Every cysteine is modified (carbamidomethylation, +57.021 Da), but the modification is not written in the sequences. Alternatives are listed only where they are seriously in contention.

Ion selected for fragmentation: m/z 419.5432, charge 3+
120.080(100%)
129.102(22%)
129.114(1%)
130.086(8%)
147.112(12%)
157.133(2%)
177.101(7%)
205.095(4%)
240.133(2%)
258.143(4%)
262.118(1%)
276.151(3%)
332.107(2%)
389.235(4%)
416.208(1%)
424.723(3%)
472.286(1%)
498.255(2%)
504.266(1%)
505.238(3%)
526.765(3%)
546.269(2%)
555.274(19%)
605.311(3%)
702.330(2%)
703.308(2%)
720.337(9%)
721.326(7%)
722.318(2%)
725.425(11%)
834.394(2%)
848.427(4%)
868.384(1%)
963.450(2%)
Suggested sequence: FGGFKDTDLEK (prob. 0.99)
PTMs: none | Molecular formula: C57H85N13O19 | Precursor error: -0.6 ppm | Bond coverage: 10 of 10 | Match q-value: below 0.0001 | Source protein: FACT complex subunit SSRP1-A (hmg-4, P41848) | Residues: 73-83 | Observed mass: 1255.608 Da
Matched peaks: 147.112 is y1 +K | 276.151 is y2 +E | 389.235 is y3 +L | 504.266 is y4 +D | 605.311 is y5 +T | 720.337 is y6 +D | 848.427 is y7 +K | 424.723 is y7++ | 498.255 is y8++ +F | 526.765 is y9++ +G | 555.274 is y10++ +G | 205.095 is b2 +FG | 262.118 is b3 +G | 868.384 is b8 | 129.102 is y1-H2O | 130.086 is y1-NH3 | 258.143 is y2-H2O | 702.330 is y6-H2O | 703.308 is y6-NH3 | 416.208 is y7-NH3++ | 546.269 is y10-H2O++ | 963.450 is b9-H2O | 177.101 is a2 | 332.107 is DTD internal | 120.080 is immonium F

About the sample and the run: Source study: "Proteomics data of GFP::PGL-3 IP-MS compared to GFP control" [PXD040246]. Sample organism: Caenorhabditis elegans. Proteins were cut into peptides with trypsin. Instrument: Orbitrap Exploris 480 (fragmentation by HCD).